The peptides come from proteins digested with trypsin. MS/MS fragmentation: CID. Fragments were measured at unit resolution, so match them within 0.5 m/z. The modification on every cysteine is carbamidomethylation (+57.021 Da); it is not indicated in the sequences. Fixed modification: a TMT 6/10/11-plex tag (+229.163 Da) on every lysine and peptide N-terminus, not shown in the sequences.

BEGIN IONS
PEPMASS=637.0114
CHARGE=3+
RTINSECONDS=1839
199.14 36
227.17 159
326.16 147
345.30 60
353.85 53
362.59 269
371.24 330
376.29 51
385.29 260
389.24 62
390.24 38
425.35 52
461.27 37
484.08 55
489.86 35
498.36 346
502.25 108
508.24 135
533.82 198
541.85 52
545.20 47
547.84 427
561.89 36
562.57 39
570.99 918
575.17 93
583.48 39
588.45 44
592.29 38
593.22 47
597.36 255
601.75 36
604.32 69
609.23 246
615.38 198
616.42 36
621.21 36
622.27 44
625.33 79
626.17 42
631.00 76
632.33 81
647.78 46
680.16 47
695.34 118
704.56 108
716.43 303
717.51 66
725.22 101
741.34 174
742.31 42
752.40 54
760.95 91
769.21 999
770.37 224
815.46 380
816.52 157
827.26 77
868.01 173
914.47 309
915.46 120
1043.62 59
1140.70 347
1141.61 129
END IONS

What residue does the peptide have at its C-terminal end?
Arginine, symbol R.

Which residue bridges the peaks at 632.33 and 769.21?
The separation is 136.88, consistent with histidine (H) at residue mass 137.06.

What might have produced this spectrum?
  CANGHPEVVTLLVDR | very strong

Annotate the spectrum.
mz,ion
385.29,b5^2
389.24,y3
461.27,b2
498.36,b7^2
502.25,y4
547.84,b8^2
561.89,y10-18^2
570.99,y10^2
575.17,b3
597.36,b9^2 or y5-18
604.32,a4
615.38,y5
616.42,y5 13C
632.33,b4
647.78,b10^2
695.34,b11-18^2
704.56,b11^2
716.43,y6
717.51,y6 13C
725.22,y13^2
741.34,a5
769.21,b5
770.37,b5 13C
815.46,y7
816.52,y7 13C
868.01,b14^2
914.47,y8
915.46,y8 13C
1043.62,y9
1140.70,y10
1141.61,y10 13C